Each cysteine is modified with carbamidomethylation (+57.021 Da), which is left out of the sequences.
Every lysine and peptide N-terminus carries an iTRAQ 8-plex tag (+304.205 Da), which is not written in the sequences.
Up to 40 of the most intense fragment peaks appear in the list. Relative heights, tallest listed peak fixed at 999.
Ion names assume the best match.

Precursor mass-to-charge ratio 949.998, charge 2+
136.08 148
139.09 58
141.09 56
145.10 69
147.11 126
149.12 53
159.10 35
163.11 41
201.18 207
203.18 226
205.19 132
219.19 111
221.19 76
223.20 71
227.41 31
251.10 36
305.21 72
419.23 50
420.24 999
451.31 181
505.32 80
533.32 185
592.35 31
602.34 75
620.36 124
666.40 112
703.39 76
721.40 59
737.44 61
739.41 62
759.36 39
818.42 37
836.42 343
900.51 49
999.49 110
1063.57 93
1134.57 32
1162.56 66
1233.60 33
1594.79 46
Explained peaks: y1 451.31, y3 666.40, y4 737.44, y5 900.51, y6 1063.57, b1 420.24, b2 533.32, b3 620.36, b4 721.40, b5 836.42, b6 999.49, b7 1162.56, b8 1233.60, b3-H2O 602.34, b4-H2O 703.39, b5-H2O 818.42, a2 505.32, a3 592.35, imm Y 136.08, whole tag 305.21
Suggested sequence: DISTN(+0.98)YYASQK (prob. 0.99)
Mods: deamidation on N5 | Chemical formula: C70[13C]14H131N19[15N]2O28 | Calculated mass: 1897.9883 Da | Share of listed intensity explained: 65% | Protein: Endoplasmin (HSP90B1, A0A452E1J7) | Protein positions: 672-682 | Organism: Capra hircus

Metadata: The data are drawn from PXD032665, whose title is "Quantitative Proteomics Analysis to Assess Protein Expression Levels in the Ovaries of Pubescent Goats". Organism(s): Capra hircus. Experimental condition: strain: Anhui white goat; material: ovary; itraq mix: prepubertal and pubertal ovaries. Proteins were cut into peptides with trypsin. Run on Q Exactive HF.